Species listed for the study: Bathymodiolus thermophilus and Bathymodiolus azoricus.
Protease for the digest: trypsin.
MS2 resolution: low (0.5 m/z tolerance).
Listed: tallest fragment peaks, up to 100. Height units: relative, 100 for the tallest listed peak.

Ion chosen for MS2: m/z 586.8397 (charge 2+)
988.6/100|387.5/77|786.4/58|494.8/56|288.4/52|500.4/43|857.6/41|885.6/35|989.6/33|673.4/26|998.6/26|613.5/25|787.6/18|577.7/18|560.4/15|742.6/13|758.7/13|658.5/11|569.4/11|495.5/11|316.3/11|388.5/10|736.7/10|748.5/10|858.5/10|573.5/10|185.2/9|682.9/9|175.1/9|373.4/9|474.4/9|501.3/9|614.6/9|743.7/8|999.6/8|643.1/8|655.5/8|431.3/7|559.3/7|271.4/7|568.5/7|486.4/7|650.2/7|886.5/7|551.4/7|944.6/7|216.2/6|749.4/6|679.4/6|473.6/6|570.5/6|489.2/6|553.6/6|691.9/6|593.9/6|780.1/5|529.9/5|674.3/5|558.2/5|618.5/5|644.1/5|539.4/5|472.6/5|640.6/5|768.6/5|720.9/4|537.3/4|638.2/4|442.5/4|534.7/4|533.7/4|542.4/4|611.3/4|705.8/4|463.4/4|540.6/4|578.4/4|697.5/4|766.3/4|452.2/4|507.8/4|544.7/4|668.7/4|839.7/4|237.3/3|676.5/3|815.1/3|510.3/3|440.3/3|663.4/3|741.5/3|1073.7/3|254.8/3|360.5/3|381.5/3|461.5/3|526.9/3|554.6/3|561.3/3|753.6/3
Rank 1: AIMDEILVLR, probability 0.99
Modifications: none
Formula: C52H93N13O15S
Calculated mass: 1171.6635 Da
Precursor mass error: +1.2 ppm
Backbone bonds with an ion: 8 of 9
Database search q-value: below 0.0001
Measured neutral mass: 1171.665 Da
Order taken from the database: A1-I2
Peak identities: 988.6 [y(8)]; 387.5 [y(3)]; 786.4 [b(7)]; 494.8 [y(8)++]; 288.4 [y(2)]; 500.4 [y(4)]; 857.6 [y(7)]; 885.6 [b(8)]; 989.6 [y(8) isotope]; 673.4 [b(6)]; 998.6 [b(9)]; 613.5 [y(5)]; 787.6 [b(7) isotope]; 560.4 [b(5)]; 742.6 [y(6)]; 316.3 [b(3)]; 388.5 [y(3) isotope]; 858.5 [y(7) isotope]; 185.2 [b(2)]; 175.1 [y(1)]; 501.3 [y(4) isotope]; 614.6 [y(5) isotope]; 999.6 [b(9) isotope]; 655.5 [b(6)-H2O]; 431.3 [b(4)]; 886.5 [b(8) isotope]; 674.3 [b(6) isotope]; 839.7 [y(7)-H2O]; 561.3 [b(5) isotope]